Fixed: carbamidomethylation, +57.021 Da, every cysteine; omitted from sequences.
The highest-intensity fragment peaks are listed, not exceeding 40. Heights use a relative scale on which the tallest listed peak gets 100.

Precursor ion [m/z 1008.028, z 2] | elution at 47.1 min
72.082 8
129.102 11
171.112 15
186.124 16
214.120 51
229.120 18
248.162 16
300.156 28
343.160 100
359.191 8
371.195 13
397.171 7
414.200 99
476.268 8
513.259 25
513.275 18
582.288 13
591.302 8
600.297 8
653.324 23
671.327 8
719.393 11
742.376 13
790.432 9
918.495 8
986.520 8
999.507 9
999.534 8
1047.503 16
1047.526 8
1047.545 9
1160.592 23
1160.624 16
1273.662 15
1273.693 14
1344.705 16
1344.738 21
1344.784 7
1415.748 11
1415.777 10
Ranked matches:
  [Carbamyl]-AVEAVSAALLEQAKDVETK - 0.90
Mods: carbamylation on the N-terminus
Molecular formula: C86H147N23O32
Matched intensity: 81%
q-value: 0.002
Protein match: Chaperonin GroEL (groL, A0A423V5M7)
Neutral mass: 2014.041 Da
Order not shown by the fragments: A1-V2, V16-E17, T18-K19
Fragment matches:
72.082 8 immonium V
129.102 11 y1-18
171.112 15 int. AV
186.124 16 a2
214.120 51 b2
229.120 18 int. VE
248.162 16 y2
300.156 28 int. VEA
343.160 100 b3
359.191 8 y3-18
371.195 13 int. LEQ
397.171 7 ?
414.200 99 b4
476.268 8 y4
513.259 25 b5
513.275 18 ?
582.288 13 b6-18
591.302 8 y5
600.297 8 b6
653.324 23 b7-18
671.327 8 b7
719.393 11 y6
742.376 13 b8
790.432 9 y7
918.495 8 y8
986.520 8 ?
999.507 9 ?
999.534 8 parent-17^2
1047.503 16 ?
1047.526 8 y9
1047.545 9 ?
1160.592 23 ?
1160.624 16 y10
1273.662 15 ?
1273.693 14 y11
1344.705 16 ?
1344.738 21 y12
1344.784 7 ?
1415.748 11 ?
1415.777 10 y13

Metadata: Organism: Streptomyces globisporus. Sample details: material: mycelium; setting: rhizosphere isolate of wild medicinal plants; medium: ISP-4 broth; time: 3 days growth; extract: intracellular proteins, tryptic digest. Proteolysis: trypsin. MS used: TripleTOF 5600.